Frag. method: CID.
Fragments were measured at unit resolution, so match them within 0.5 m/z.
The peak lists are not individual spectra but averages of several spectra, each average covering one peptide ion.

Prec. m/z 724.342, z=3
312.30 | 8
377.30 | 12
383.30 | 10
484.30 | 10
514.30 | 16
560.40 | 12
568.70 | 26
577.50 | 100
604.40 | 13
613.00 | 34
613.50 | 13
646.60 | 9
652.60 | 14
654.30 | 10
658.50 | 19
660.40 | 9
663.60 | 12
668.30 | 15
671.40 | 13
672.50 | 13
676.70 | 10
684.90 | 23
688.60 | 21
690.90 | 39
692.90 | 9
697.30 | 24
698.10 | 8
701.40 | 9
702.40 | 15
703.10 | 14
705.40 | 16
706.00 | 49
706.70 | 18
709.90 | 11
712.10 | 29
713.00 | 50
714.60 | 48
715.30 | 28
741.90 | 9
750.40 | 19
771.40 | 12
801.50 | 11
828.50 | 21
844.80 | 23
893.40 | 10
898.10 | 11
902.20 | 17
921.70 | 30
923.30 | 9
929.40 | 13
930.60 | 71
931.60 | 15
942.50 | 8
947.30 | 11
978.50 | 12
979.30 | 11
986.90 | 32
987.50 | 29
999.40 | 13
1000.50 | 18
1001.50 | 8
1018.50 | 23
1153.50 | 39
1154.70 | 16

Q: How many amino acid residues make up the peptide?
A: 21 residues.

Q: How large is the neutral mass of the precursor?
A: That works out to 2170.004 Da: (m/z − 1.00728) × 3.

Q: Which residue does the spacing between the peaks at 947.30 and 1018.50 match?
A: Difference 71.20, in line with alanine (A) (residue mass 71.04).

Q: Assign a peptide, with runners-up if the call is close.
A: TPLGDSTFQAPNNGGSLHSDR
Match probability: 99%
Other candidates: none in contention

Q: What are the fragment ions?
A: y3 (377.30), y4 (514.30), y6 (714.60), y7 (771.40), y8 (828.50), y9 (942.50), y11 (1153.50), y11++ (577.50), y12++ (613.00), y14++ (750.40), y16++ (844.80), y17++ (902.20), y18++ (930.60), y19++ (986.90), y20+++ (690.90), b3 (312.30), b5 (484.30), b9 (947.30), b10 (1018.50), b18++ (898.10), b20++ (999.40), y18-H2O++ (921.70), b7-H2O (654.30), b9-H2O (929.40), y11 M+1 (1154.70)

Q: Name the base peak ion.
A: Peak m/z 577.50 -> y11++: the last 11 residues (PNNGGSLHSDR), charge 2+.

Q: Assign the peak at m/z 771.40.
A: m/z 771.40 = y7; the last 7 residues (GSLHSDR), charge 1+.